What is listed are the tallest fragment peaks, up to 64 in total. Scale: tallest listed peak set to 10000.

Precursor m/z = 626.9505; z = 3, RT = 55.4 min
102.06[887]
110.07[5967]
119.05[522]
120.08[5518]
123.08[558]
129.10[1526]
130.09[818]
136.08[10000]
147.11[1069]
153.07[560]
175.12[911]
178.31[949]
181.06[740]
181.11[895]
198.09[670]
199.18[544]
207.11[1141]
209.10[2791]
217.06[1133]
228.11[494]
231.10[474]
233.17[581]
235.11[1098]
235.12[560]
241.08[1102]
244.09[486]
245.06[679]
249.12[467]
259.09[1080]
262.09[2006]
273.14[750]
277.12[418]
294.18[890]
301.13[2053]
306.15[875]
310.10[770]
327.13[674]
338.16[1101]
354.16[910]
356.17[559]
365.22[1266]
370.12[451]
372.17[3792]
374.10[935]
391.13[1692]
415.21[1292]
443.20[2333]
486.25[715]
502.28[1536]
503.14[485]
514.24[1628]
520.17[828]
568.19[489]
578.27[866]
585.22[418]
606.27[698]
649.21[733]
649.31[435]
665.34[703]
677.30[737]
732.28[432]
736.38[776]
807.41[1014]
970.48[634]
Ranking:
#1 M[+15.9949]NEEEFIYAAYHAFK 99%
Modifications: oxidation on M1
Precursor mass error: +0.1 ppm
Intensity explained: 78%
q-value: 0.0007
Protein's organism: Scylla paramamosain
Precursor neutral mass: 1877.830 Da
Order not fixed by the main ion series: M1-N2, F6-I7
Labelled peaks:
m/z 102.06: immonium E
m/z 110.07: immonium H
m/z 120.08: immonium F
m/z 129.10: y1-H2O
m/z 130.09: y1-NH3
m/z 136.08: immonium Y
m/z 147.11: y1
m/z 181.11: internal-HA-CO
m/z 198.09: b2-CH4SO
m/z 207.11: internal-YA-CO
m/z 209.10: internal-HA
m/z 231.10: internal-EE-CO
m/z 235.11: internal-YA
m/z 241.08: internal-EE-H2O
m/z 244.09: internal-NE
m/z 245.06: b2-NH3
m/z 249.12: internal-EF-CO
m/z 259.09: internal-EE
m/z 262.09: b2
m/z 273.14: internal-YH-CO
m/z 277.12: internal-EF
m/z 294.18: y2
m/z 301.13: internal-YH
m/z 306.15: internal-YAA
m/z 327.13: b3-CH4SO
m/z 356.17: internal-HAF
m/z 365.22: y3
m/z 372.17: internal-AYH
m/z 374.10: b3-NH3
m/z 391.13: b3
m/z 443.20: internal-AAYH
m/z 502.28: y4
m/z 503.14: b4-NH3
m/z 520.17: b4
m/z 585.22: b5-CH4SO
m/z 649.21: b5
m/z 665.34: y5
m/z 732.28: b6-CH4SO
m/z 736.38: y6
m/z 807.41: y7
m/z 970.48: y8

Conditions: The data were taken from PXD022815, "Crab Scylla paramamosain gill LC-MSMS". The biological material was derived from Scylla paramamosain. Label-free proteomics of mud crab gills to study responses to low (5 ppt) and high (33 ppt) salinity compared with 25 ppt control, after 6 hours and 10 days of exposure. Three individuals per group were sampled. Proteins were subjected to digestion with trypsin. The fragmentation method was HCD, and the measurements were made on Orbitrap Fusion Lumos.